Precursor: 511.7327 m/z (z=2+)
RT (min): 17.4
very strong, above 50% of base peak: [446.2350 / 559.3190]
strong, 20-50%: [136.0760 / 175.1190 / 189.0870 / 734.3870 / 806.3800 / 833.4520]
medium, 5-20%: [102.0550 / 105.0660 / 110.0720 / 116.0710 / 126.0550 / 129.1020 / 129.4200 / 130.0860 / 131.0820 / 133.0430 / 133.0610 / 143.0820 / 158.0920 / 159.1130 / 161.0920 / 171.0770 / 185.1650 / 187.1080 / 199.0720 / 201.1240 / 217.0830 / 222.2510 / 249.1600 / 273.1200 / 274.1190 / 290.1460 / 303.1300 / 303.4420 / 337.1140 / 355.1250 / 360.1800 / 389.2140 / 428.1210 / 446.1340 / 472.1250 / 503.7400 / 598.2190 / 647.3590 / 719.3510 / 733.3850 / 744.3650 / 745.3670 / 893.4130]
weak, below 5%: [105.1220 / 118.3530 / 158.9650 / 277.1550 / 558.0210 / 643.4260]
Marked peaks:
- y1 +R, 175.1190
- y2 +D, 290.1460
- y3 +V, 389.2140
- y4 +G, 446.2350
- y5 +L, 559.3190
- y6 +C[+57.0215], 719.3510
- y6 2+, 360.1800
- y7 +S, 806.3800
- y8 +S, 893.4130
- b2 +ES, 217.0830
- y1-NH3, 158.0920
- y2-NH3, 273.1200
- b2-H2O, 199.0720
- b4-H2O, 446.1340
- a1, 102.0550
- a2, 189.0870
- imm. C(cam), 133.0430
ID: ESSC[+57.0215]LGVDR (99%)
Modifications: carbamidomethylation on C4 | Chemical formula: C39H67N13O17S | Calculated mass: 1021.4499 Da | Error: +1.0 ppm | Matched intensity: 47% | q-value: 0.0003

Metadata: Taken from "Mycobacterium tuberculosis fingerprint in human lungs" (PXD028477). The study covers Homo sapiens and Mycobacterium tuberculosis H37Rv. The protease here was trypsin. Which instrument? Q Exactive HF-X.